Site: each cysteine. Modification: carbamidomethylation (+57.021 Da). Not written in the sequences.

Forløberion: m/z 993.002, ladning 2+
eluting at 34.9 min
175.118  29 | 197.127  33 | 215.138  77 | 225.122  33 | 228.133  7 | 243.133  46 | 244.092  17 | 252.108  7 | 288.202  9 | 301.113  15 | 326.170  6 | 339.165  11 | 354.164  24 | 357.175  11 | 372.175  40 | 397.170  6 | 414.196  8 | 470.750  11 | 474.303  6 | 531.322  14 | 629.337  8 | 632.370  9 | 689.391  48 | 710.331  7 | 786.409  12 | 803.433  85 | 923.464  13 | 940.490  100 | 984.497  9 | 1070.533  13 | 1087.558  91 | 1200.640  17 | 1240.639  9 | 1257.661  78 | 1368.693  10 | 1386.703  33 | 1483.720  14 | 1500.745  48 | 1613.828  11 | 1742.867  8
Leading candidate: EIELNEGLFHNGTGSVIR
Estimated confidence: 0.99
Formula: C86H137N25O29
Source protein: Methyltransferase type 11 (Fjoh_4631, A5FAZ6)
Taxon: Flavobacterium johnsoniae
Residues the ladder does not order: E1-I2, S15-V16
Fragment ions:
175.118  y1
215.138  a2
225.122  b2-H2O
228.133  int. LN
243.133  b2
244.092  int. NE
252.108  int. HN
288.202  y2
301.113  int. NEG
339.165  int. ELN-H2O
354.164  b3-H2O
357.175  int. ELN
372.175  b3
414.196  int. LNEG
470.750  y9++
474.303  y4
531.322  y5
629.337  y12++
632.370  y6
689.391  y7
710.331  b6-H2O
786.409  y8-NH3
803.433  y8
923.464  y9-NH3
940.490  y9
984.497  p-NH3++
1070.533  y10-NH3
1087.558  y10
1200.640  y11
1240.639  y12-NH3
1257.661  y12
1368.693  y13-H2O
1386.703  y13
1483.720  y14-NH3
1500.745  y14
1613.828  y15
1742.867  y16

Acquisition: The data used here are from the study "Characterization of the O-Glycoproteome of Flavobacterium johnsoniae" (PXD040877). In terms of species, the sample is from Flavobacterium johnsoniae UW101. The sample: strain: UW101; material: soluble fraction; extract: SDS-PAGE gel bands, trypsin digest. Protease for the digest: trypsin. MS/MS acquired on Orbitrap Fusion Lumos.